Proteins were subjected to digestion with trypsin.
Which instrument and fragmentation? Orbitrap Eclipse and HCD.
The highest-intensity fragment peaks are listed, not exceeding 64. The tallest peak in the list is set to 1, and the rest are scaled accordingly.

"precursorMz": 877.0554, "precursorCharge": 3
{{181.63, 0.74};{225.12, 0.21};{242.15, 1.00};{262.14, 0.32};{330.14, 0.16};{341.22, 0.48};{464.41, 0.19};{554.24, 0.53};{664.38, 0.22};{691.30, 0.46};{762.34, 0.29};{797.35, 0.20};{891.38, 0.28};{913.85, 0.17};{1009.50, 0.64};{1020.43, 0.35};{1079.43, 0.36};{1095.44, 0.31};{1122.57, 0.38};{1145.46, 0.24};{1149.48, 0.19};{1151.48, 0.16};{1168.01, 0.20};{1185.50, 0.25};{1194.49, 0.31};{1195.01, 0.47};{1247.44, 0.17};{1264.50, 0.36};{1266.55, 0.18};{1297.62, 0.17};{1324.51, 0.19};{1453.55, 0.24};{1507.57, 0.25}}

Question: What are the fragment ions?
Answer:
242.15	b2
1009.50	b9
554.24	y4
341.22	b3
691.30	y5
1122.57	b10
1264.50	y10
1020.43	y8
262.14	y2
1194.49	y20(2+)
1095.44	y18(2+)
762.34	y6
891.38	y7
1185.50	y20-H2O(2+)
1507.57	y12
664.38	b6
225.12	b2-NH3
1149.48	y9

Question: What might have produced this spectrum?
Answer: LQVVSHETDINEDEEEAHYEDK
Certainty: confident
Runners-up: none close

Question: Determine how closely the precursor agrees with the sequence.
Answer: From the calculated m/z, 877.0561, an error of -0.8 ppm follows.